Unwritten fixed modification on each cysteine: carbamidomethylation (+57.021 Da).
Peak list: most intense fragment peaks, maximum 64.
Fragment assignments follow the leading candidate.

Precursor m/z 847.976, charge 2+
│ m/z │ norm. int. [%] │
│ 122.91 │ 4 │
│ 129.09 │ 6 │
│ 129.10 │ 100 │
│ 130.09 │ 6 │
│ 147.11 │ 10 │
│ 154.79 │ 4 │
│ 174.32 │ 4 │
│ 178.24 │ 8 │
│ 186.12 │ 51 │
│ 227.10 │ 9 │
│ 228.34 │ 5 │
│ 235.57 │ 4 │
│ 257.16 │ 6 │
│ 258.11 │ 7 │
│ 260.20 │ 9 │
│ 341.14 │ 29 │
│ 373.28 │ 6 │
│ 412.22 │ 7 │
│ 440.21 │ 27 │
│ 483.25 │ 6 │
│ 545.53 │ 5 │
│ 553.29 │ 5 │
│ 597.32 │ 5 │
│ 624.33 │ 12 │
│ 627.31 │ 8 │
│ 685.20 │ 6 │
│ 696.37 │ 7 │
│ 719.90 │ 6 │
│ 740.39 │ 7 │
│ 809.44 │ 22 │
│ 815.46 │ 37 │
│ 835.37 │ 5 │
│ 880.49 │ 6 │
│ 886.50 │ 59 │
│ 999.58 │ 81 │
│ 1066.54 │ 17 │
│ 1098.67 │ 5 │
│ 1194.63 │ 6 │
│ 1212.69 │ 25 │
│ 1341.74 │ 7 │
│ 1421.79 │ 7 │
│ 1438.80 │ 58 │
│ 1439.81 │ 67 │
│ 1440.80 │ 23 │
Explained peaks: y(1)-H2O+ = 129.10, y(1)-NH3+ = 130.09, y(1)+ = 147.11, internal GK = 186.12, internal PE = 227.10, b(3)+ = 257.16, internal QE = 258.11, y(2)+ = 260.20, internal PEN = 341.14, y(3)+ = 373.28, internal GKPE = 412.22, internal PENV = 440.21, b(5)+ = 483.25, b(12)++ = 597.32, internal PENVLA = 624.33, b(7)+ = 696.37, y(13)++ = 719.90, b(8)+ = 809.44, y(7)+ = 815.46, b(9)+ = 880.49, y(8)+ = 886.50, y(9)+ = 999.58, y(10)+ = 1098.67, y(11)+ = 1212.69, y(12)+ = 1341.74, y(13)+ = 1438.80, y(13)+ isotope = 1439.81
Leading candidate: AGKPENVLAGQQELIK
ID confidence: 99%
Elemental formula: C74H127N21O24; Calculated mass: 1693.9363 Da; Explained intensity: 85%; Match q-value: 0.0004; Measured neutral mass: 1693.937 Da; Cleavage: one end was not made by the enzyme

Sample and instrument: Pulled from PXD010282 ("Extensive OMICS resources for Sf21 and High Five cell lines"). Species in the dataset: Spodoptera frugiperda and Trichoplusia ni. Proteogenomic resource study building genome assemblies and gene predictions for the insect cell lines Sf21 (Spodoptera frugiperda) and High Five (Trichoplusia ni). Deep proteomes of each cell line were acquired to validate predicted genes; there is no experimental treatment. The sample: strain: High Five; material: cells; extract: tryptic peptides, high pH reversed-phase prefractionated; method: MaxQuant Andromeda peak list, HCD FTMS. Digested with trypsin. Charge deconvolution was applied to those fragments whose charge was readable.